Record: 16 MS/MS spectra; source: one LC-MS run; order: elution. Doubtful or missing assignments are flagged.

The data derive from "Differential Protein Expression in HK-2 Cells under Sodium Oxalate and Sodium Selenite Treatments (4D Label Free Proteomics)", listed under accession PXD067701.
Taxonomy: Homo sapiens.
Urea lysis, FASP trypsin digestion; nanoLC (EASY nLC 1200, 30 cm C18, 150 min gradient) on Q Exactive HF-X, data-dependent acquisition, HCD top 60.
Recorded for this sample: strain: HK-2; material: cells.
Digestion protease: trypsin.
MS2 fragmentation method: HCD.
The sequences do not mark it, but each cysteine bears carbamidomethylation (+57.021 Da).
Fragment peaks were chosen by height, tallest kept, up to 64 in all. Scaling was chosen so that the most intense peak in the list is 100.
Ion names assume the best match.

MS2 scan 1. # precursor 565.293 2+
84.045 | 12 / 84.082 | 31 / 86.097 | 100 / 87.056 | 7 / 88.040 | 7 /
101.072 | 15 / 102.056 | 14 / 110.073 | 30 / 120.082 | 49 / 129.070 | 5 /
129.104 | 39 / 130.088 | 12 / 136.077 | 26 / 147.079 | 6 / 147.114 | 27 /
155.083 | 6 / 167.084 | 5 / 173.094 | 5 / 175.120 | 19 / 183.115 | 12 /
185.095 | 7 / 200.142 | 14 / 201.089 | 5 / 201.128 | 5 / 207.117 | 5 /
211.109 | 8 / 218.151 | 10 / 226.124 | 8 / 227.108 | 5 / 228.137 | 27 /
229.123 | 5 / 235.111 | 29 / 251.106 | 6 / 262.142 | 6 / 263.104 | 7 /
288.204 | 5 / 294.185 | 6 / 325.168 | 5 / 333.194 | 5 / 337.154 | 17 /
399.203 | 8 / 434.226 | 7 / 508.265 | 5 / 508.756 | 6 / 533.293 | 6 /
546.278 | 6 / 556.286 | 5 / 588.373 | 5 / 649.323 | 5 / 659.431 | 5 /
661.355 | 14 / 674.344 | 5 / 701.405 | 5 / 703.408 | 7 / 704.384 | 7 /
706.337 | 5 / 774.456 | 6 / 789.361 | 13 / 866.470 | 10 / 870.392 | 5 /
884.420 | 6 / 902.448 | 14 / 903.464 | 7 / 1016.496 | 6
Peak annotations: 147.114 -> y1 | 262.142 -> y2 | 399.203 -> y3 | 546.278 -> y4 | 789.361 -> y6 | 902.448 -> y7 | 1016.496 -> y8 | 228.137 -> b2 | 129.104 -> y1-H2O | 130.088 -> y1-NH3 | 211.109 -> b2-NH3 | 200.142 -> a2 | 556.286 -> precursor-H2O++ | 201.128 -> internal-LD-CO | 229.123 -> internal-LD | 84.045 -> imm(Q-NH3) | 84.082 -> imm(K-NH3) | 86.097 -> imm(L/I) | 87.056 -> imm(N) | 88.040 -> imm(D) | 101.072 -> imm(Q) | 110.073 -> imm(H) | 120.082 -> imm(F)
Call: LNLDQFHDK (prob. 99%)

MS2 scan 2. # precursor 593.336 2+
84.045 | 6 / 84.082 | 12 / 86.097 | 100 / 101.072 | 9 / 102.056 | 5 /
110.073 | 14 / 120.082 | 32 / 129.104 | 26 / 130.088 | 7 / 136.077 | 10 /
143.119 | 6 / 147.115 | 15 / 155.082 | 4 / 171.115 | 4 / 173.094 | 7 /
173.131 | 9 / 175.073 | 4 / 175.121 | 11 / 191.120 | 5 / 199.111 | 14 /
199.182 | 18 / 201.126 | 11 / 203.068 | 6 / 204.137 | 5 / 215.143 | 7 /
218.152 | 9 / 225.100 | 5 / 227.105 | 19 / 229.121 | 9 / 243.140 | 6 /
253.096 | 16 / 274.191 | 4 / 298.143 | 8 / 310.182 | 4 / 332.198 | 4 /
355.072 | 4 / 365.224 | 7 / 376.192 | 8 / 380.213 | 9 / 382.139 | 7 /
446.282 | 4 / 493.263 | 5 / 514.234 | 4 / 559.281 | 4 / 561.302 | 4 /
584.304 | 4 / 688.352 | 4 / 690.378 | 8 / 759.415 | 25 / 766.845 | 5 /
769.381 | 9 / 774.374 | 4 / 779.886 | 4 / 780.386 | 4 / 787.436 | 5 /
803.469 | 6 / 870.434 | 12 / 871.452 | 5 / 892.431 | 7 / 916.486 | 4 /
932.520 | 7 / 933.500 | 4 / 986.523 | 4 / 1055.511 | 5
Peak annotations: 147.115 -> y1 | 204.137 -> y2 | 332.198 -> y3 | 787.436 -> y7 | 916.486 -> y8 | 130.088 -> y1-NH3 | 129.104 -> a2 | 84.045 -> imm(E-H2O) | 84.082 -> imm(K-NH3) | 86.097 -> imm(L/I) | 101.072 -> imm(Q) | 102.056 -> imm(E)
Call: GVIEVQEVQGK (prob. 80%) / none of these (prob. 20%)

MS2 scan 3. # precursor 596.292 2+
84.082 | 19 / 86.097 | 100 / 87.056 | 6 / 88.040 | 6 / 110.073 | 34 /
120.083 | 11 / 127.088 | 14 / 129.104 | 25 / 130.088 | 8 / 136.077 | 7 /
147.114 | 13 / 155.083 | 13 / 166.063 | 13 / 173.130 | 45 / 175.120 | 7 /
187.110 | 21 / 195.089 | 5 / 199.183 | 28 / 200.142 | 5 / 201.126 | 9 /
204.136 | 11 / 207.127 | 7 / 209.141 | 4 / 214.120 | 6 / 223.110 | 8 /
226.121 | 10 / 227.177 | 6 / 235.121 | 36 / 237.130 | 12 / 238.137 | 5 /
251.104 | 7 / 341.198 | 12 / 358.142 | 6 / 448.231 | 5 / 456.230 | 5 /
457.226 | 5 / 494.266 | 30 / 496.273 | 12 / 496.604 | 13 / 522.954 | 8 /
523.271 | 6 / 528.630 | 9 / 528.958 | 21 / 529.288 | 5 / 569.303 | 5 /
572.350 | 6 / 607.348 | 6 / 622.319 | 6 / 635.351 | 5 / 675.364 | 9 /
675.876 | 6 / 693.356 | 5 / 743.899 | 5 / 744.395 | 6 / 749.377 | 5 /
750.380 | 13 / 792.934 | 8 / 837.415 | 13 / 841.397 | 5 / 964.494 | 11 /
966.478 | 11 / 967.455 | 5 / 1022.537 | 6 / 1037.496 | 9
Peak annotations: 175.120 -> y1 | 635.351 -> y5 | 750.380 -> y6 | 837.415 -> y7 | 1037.496 -> y9 | 155.083 -> b2 | 226.121 -> b3 | 127.088 -> a2 | 86.097 -> imm(L/I) | 88.040 -> imm(D) | 120.083 -> imm(F)
Call: GPAESDEFLAR (prob. 75%) / none of these (prob. 25%)

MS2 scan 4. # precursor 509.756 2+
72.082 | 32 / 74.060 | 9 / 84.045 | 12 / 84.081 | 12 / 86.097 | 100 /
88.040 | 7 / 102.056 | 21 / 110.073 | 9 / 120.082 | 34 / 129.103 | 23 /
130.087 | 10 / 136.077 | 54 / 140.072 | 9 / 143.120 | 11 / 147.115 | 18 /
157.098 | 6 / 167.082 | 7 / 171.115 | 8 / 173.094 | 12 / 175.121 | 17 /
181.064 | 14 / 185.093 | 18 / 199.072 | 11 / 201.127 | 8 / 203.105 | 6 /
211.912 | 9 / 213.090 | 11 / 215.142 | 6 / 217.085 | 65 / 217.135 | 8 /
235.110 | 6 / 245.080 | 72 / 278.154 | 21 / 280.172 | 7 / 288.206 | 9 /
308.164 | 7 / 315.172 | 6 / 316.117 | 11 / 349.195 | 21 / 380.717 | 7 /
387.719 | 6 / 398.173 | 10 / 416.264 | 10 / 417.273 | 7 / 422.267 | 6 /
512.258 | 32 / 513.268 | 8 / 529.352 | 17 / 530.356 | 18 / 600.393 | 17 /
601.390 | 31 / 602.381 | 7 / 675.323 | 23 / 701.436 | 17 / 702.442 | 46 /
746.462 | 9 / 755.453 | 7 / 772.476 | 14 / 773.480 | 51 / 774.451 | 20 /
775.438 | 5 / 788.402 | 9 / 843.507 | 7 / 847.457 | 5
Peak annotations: 147.115 -> y1 | 278.154 -> y2 | 349.195 -> y3 | 512.258 -> y4 | 675.323 -> y5 | 788.402 -> y6 | 129.103 -> y1-H2O | 130.087 -> y1-NH3 | 213.090 -> b2-H2O | 102.056 -> a1 | 203.105 -> a2 | 398.173 -> internal-YYA | 74.060 -> imm(T) | 84.045 -> imm(E-H2O) | 84.081 -> imm(K-NH3) | 86.097 -> imm(L/I) | 136.077 -> imm(Y)
Call: ETLYYAMK (prob. 99%)

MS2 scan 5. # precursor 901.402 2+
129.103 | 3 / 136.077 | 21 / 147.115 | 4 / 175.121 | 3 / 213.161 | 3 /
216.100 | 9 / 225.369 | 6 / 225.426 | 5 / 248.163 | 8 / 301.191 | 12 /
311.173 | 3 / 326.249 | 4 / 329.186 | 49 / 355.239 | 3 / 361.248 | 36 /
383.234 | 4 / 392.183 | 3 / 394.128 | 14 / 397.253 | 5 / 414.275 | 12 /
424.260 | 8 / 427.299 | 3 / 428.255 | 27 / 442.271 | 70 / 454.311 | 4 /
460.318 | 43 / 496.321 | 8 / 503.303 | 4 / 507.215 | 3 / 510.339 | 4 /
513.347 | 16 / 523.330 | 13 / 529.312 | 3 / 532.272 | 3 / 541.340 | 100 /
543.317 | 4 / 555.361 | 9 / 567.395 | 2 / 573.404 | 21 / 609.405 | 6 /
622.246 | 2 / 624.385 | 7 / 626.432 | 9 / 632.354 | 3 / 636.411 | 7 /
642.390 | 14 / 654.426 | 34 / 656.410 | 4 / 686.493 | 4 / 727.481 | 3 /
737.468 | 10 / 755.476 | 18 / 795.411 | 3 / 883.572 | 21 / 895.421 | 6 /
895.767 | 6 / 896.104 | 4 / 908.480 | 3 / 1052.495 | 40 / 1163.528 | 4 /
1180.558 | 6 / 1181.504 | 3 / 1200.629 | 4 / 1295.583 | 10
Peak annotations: 175.121 -> y1 | 503.303 -> y4 | 795.411 -> y6 | 1052.495 -> y8 | 1180.558 -> y9 | 1295.583 -> y10 | 394.128 -> b3 | 507.215 -> b4 | 622.246 -> b5 | 1163.528 -> y9-NH3 | 136.077 -> imm(Y)
Call: DDYLDQPCYETINR (prob. 90%)

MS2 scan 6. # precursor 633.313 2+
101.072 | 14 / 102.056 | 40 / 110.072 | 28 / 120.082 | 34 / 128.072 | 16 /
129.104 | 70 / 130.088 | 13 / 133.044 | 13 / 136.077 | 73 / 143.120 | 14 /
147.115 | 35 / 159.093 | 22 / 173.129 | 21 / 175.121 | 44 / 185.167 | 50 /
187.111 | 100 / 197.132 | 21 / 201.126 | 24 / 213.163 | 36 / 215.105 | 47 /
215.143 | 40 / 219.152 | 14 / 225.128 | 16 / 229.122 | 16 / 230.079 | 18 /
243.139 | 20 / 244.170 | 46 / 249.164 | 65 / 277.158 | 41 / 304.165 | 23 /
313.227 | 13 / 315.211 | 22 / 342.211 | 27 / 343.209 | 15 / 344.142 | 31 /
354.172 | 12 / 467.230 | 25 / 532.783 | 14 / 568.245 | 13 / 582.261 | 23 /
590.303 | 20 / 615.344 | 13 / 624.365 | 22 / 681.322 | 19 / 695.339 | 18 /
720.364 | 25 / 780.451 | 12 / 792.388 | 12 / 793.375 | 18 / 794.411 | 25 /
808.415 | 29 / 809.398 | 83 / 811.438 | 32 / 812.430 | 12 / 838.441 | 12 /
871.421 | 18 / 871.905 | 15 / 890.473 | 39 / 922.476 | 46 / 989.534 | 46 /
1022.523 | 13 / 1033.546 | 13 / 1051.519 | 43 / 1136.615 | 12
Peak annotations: 175.121 -> y1 | 304.165 -> y2 | 467.230 -> y3 | 582.261 -> y4 | 695.339 -> y5 | 809.398 -> y6 | 922.476 -> y7 | 1051.519 -> y8 | 215.105 -> b2 | 187.111 -> a2 | 102.056 -> imm(E) | 136.077 -> imm(Y)
Call: DVELNLDYER (prob. 99%)

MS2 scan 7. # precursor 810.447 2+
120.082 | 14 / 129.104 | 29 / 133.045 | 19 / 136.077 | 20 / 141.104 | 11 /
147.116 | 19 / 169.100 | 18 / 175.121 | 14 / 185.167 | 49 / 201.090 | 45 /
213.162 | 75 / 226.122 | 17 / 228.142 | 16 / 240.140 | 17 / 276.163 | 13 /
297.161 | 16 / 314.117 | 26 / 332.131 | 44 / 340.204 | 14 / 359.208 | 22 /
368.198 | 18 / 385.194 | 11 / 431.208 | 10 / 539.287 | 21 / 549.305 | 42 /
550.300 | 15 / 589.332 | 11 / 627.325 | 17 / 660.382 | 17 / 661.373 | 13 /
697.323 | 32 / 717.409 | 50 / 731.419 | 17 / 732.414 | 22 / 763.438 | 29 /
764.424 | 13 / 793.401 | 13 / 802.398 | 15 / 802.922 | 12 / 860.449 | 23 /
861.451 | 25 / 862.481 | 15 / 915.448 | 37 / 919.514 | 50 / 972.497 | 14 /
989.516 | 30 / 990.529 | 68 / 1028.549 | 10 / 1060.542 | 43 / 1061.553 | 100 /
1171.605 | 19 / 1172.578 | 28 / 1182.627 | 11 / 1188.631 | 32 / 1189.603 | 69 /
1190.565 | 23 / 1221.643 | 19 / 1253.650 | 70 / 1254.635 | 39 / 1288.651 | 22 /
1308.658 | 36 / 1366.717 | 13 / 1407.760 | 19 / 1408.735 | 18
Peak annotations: 147.116 -> y1 | 763.438 -> y7 | 862.481 -> y8 | 919.514 -> y9 | 990.529 -> y10 | 1221.643 -> y12 | 1308.658 -> y13 | 213.162 -> b2 | 129.104 -> y1-H2O | 185.167 -> a2 | 133.045 -> imm(C(cam))
Call: IVVSCAAGVTISSVEK (prob. 85%) / none of these (prob. 15%)

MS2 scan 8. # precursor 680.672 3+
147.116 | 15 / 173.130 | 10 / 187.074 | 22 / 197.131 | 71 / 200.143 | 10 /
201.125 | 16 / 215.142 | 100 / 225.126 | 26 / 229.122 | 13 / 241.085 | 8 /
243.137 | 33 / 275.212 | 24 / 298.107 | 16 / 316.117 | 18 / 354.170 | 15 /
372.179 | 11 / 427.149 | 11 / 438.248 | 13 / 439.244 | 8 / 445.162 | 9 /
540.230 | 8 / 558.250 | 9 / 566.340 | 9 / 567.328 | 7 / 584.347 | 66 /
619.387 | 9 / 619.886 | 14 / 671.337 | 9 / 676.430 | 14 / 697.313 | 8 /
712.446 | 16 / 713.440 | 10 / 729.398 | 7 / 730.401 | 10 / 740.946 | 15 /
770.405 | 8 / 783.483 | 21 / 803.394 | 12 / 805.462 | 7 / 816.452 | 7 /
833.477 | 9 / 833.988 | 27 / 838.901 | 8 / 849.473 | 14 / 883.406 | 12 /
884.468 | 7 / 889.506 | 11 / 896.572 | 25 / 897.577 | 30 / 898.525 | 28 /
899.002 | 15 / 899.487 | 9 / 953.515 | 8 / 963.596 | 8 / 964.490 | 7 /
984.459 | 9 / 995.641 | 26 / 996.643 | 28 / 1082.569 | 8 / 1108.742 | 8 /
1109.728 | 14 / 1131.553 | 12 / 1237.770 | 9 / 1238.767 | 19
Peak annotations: 147.116 -> y1 | 816.452 -> y8 | 953.515 -> y9 | 1082.569 -> y10 | 803.394 -> y14++ | 838.901 -> y15++ | 201.125 -> b2 | 200.143 -> y2-H2O | 173.130 -> a2
Call: LSYASYCIEHGDLELAAK (prob. 90%)

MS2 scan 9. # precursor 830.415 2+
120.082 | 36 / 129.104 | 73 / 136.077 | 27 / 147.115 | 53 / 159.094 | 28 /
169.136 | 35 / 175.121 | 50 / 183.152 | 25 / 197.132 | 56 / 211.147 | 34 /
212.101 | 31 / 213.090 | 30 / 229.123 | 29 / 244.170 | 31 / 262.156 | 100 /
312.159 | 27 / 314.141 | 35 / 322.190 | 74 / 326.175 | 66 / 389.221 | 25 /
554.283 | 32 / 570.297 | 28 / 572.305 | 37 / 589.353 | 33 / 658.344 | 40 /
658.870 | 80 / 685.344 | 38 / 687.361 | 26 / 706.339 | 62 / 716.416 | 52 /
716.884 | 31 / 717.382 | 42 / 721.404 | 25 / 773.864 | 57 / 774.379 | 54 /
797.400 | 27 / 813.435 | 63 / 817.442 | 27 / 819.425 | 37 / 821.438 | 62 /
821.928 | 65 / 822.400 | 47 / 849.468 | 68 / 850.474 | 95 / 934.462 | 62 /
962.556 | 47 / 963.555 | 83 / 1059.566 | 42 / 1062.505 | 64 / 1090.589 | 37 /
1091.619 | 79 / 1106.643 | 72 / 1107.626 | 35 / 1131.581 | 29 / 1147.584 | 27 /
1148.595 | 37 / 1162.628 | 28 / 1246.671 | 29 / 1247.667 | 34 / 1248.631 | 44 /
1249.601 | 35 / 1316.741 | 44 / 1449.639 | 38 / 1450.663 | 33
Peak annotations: 175.121 -> y1 | 262.156 -> y2 | 706.339 -> y6 | 819.425 -> y7 | 934.462 -> y8 | 1062.505 -> y9 | 1449.639 -> y12 | 773.864 -> y13++ | 211.147 -> b2 | 183.152 -> a2 | 159.094 -> imm(W)
Call: LPSNWQDISLEDSR (prob. 99%)

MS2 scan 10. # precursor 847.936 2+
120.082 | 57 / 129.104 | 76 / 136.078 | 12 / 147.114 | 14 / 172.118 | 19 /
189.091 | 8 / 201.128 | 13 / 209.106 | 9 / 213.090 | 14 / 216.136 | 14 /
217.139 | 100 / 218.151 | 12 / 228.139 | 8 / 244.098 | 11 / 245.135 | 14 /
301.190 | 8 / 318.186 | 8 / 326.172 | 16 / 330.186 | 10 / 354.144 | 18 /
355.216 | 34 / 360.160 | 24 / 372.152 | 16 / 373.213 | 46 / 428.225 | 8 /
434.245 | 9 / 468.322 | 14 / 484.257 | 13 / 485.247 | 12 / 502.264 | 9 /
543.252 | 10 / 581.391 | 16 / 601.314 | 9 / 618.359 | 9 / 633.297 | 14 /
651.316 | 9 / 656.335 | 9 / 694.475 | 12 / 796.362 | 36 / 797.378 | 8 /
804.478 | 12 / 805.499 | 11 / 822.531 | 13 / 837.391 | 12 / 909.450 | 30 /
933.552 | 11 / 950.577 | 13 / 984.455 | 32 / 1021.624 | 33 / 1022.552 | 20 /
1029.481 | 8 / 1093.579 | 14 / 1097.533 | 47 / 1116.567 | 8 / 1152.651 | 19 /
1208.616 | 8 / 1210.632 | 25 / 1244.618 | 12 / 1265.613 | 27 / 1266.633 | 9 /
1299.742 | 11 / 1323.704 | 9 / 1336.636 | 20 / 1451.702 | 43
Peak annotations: 651.316 -> y5 | 837.391 -> y7 | 984.455 -> y8 | 1097.533 -> y9 | 1210.632 -> y10 | 1323.704 -> y11 | 244.098 -> b2 | 372.152 -> b3 | 485.247 -> b4 | 633.297 -> y5-H2O | 354.144 -> b3-H2O | 120.082 -> imm(F) | 136.078 -> imm(Y)
Call: ENQLIIFADDTYPR (prob. 80%) / none of these (prob. 20%)

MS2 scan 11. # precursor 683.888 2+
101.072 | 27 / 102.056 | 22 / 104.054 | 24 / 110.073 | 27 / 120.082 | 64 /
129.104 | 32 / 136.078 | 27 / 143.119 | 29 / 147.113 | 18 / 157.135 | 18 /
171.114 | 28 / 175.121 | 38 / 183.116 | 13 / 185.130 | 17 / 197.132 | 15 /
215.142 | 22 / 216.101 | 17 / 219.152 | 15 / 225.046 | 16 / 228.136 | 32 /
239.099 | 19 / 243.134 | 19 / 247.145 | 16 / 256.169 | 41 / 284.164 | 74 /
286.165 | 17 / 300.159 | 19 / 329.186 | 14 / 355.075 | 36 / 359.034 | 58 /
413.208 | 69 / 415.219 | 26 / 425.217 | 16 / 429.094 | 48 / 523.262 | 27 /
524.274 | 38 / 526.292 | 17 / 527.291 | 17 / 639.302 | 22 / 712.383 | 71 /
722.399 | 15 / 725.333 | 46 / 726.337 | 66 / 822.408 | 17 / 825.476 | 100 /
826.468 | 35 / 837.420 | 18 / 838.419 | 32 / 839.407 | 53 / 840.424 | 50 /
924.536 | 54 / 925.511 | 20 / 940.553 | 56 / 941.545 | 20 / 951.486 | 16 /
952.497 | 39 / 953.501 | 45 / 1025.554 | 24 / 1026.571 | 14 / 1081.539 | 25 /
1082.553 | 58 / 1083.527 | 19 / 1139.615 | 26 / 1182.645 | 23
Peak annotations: 175.121 -> y1 | 712.383 -> y6 | 825.476 -> y7 | 924.536 -> y8 | 1139.615 -> y10 | 228.136 -> b2 | 425.217 -> b4-H2O | 120.082 -> imm(F) | 136.078 -> imm(Y)
Call: INNTVLGYFIGR (prob. 80%) / none of these (prob. 20%)

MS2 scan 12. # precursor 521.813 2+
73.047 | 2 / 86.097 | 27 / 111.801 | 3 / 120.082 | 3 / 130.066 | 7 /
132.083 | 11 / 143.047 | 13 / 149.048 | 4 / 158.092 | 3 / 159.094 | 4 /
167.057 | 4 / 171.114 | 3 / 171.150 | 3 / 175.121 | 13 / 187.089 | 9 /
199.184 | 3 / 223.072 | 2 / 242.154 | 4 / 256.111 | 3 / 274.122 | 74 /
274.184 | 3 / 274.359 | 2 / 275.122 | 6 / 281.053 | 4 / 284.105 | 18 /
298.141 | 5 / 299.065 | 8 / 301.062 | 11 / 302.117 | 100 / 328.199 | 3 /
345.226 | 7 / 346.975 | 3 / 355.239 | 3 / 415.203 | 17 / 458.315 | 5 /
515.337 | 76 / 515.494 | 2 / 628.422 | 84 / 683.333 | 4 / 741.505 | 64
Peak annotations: 175.121 -> y1 | 345.226 -> y3 | 458.315 -> y4 | 515.337 -> y5 | 628.422 -> y6 | 741.505 -> y7 | 302.117 -> b2 | 415.203 -> b3 | 158.092 -> y1-NH3 | 328.199 -> y3-NH3 | 284.105 -> b2-H2O | 274.122 -> a2 | 171.114 -> internal-LG | 242.154 -> internal-GLA | 355.239 -> internal-LGLA | 86.097 -> imm(L/I) | 159.094 -> imm(W)
Call: DWLLGLAVR (prob. 99%)

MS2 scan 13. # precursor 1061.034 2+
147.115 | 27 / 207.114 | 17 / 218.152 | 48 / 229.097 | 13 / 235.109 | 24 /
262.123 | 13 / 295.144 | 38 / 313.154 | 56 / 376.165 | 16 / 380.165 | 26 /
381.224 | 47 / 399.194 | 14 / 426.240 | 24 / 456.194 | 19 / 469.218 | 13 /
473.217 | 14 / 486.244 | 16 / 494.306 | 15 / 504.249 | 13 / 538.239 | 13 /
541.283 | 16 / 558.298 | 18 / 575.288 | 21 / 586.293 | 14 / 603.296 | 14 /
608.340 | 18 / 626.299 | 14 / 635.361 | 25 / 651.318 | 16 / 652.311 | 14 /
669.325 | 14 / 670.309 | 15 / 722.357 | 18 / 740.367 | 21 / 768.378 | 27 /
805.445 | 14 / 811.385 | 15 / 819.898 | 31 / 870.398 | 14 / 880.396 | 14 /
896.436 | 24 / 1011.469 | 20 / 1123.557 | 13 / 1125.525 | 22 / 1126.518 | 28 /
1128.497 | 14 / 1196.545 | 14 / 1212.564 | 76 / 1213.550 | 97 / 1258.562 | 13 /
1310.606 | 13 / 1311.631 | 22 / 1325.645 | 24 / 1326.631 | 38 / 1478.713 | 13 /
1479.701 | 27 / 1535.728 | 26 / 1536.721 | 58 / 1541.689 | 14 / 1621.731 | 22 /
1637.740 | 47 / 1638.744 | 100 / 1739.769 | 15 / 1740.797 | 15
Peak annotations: 147.115 -> y1 | 635.361 -> y6 | 805.445 -> y8 | 1310.606 -> y13 | 1478.713 -> y15 | 1535.728 -> y16 | 768.378 -> y16++ | 473.217 -> b5 | 586.293 -> b6 | 740.367 -> b8 | 456.194 -> b5-NH3 | 626.299 -> b7-NH3 | 722.357 -> b8-H2O
Call: IGMGNIGPAGMGMEGIGFGINK (prob. 80%) / none of these (prob. 20%)

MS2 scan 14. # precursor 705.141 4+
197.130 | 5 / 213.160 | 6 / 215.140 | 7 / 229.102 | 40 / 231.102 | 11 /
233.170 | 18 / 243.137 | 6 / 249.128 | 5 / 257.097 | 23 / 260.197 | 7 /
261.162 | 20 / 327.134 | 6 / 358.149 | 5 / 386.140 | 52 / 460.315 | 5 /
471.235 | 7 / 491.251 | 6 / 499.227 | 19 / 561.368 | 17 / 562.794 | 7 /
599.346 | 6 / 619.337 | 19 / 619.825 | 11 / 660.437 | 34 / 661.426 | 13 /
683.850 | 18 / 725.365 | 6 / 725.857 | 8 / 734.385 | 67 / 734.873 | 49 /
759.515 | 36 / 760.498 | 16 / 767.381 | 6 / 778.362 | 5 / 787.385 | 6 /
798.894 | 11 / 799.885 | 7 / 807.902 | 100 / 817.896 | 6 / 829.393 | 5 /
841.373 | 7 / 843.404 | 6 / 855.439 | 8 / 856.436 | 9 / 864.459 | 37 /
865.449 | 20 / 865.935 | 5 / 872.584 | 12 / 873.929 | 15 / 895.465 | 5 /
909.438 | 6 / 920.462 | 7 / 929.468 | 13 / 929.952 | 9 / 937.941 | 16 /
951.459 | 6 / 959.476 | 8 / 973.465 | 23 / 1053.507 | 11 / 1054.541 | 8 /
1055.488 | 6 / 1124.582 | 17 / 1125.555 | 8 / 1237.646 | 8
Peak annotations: 260.197 -> y2 | 460.315 -> y4 | 561.368 -> y5 | 660.437 -> y6 | 872.584 -> y8 | 734.385 -> y21+++ | 261.162 -> b2 | 1054.541 -> b9 | 873.929 -> b15++ | 909.438 -> b16++ | 937.941 -> b17++ | 973.465 -> b18++ | 807.902 -> b14-H2O++
Call: LFLNED[Dehydrated]DKPHNPMVNAGAIVVTSLIK (prob. 15%) / LFLNEDD[Dehydrated]KPHNPMVNAGAIVVTSLIK (prob. 15%) / LFLNE[Dehydrated]DDKPHNPMVNAGAIVVTSLIK (prob. 5%) / none of these (prob. 65%)
These differ only in where the modification sits.

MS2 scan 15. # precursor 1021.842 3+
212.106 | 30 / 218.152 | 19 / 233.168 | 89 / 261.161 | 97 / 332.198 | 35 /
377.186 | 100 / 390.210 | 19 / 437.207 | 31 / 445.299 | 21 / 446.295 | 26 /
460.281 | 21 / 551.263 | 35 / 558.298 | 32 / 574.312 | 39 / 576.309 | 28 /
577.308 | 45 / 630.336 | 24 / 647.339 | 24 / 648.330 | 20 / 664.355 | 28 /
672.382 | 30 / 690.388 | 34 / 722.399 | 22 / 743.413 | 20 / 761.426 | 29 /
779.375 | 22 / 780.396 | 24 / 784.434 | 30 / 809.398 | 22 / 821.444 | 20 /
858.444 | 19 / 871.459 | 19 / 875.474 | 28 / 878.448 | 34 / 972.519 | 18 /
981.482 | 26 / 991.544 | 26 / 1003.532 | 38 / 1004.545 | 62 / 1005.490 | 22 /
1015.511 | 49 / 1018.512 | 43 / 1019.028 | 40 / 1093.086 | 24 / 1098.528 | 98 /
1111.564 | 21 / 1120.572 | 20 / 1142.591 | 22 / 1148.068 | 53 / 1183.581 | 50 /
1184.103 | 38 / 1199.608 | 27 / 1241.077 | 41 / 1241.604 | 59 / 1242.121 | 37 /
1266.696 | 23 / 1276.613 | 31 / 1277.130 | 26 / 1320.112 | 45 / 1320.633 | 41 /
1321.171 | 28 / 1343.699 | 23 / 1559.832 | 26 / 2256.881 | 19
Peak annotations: 218.152 -> y2 | 460.281 -> y4 | 1559.832 -> y14 | 1018.512 -> y18++ | 1098.528 -> y19++ | 1148.068 -> y20++ | 1183.581 -> y21++ | 1241.077 -> y22++ | 1276.613 -> y23++ | 1320.112 -> y24++ | 261.161 -> b2 | 1142.591 -> y10-NH3 | 878.448 -> y16-H2O++ | 233.168 -> a2
Call: LFYSADAVCFDVDSTVIREEGIDELAK selected as M+1 (prob. 90%)

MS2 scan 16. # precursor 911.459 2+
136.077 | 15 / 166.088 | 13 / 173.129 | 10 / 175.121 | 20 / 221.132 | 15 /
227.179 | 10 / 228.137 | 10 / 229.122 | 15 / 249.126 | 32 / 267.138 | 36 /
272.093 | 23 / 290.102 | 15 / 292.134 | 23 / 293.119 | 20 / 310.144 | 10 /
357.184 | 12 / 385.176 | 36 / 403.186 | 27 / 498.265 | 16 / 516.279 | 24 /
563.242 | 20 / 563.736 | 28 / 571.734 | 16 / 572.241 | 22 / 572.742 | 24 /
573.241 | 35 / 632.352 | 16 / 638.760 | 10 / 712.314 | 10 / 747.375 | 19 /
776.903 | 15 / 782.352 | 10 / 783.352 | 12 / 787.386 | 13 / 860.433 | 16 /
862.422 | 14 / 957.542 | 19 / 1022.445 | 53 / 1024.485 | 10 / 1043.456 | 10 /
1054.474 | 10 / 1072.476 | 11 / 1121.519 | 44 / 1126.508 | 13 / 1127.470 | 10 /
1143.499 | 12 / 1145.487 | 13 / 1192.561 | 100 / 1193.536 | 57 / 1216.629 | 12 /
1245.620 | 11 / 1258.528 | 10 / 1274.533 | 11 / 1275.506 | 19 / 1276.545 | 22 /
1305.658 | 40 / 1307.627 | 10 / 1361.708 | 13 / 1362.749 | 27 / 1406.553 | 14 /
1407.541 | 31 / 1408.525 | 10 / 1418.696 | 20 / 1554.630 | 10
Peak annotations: 175.121 -> y1 | 632.352 -> y5 | 747.375 -> y6 | 862.422 -> y7 | 1022.445 -> y8 | 1121.519 -> y9 | 1192.561 -> y10 | 1305.658 -> y11 | 1418.696 -> y12 | 290.102 -> b3 | 403.186 -> b4 | 516.279 -> b5 | 272.093 -> b3-H2O | 385.176 -> b4-H2O | 498.265 -> b5-H2O
Call: DSSILIAVCDDASIWR selected as M+1 (prob. 99%)